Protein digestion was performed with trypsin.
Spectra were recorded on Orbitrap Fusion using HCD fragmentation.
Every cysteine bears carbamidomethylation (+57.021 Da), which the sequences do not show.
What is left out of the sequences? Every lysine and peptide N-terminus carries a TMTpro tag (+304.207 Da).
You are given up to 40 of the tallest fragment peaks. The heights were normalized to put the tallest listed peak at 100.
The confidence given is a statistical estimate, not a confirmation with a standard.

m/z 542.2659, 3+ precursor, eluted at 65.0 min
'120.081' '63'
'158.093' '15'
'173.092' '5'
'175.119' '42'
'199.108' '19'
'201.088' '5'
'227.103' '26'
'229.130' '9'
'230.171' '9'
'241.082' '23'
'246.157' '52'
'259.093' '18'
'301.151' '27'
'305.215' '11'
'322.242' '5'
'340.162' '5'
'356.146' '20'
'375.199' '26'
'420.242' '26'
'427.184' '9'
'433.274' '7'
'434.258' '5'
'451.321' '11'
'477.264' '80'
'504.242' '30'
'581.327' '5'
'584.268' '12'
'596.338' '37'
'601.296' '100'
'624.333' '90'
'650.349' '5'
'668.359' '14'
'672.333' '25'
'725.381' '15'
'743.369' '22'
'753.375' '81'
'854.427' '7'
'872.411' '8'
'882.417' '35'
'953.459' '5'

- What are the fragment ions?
  175.119 is y1 +R, 246.157 is y2 +A, 375.199 is y3 +E, 504.242 is y4 +E, 601.296 is y5 +P, 301.151 is y5^2+, 672.333 is y6 +A, 743.369 is y7 +A, 872.411 is y8 +E, 420.242 is b1 +D, 477.264 is b2 +G, 624.333 is b3 +F, 753.375 is b4 +E, 882.417 is b5 +E, 953.459 is b6 +A, 158.093 is y1-NH3, 229.130 is y2-NH3, 584.268 is y5-NH3, 596.338 is a3, 725.381 is a4, 854.427 is a5, 173.092 is internal EA-CO, 199.108 is internal PE-CO, 201.088 is internal EA, 227.103 is internal PE, 241.082 is internal EE-H2O, 259.093 is internal EE, 356.146 is internal PEE, 427.184 is internal APEE, 120.081 is F immonium, 305.215 is tag ion

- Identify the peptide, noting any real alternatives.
  - DGFEEAAPEEAR: high, 99%

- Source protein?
  Chloride intracellular channel protein 6 (Clic6, Q811Q2), residues 250 to 261.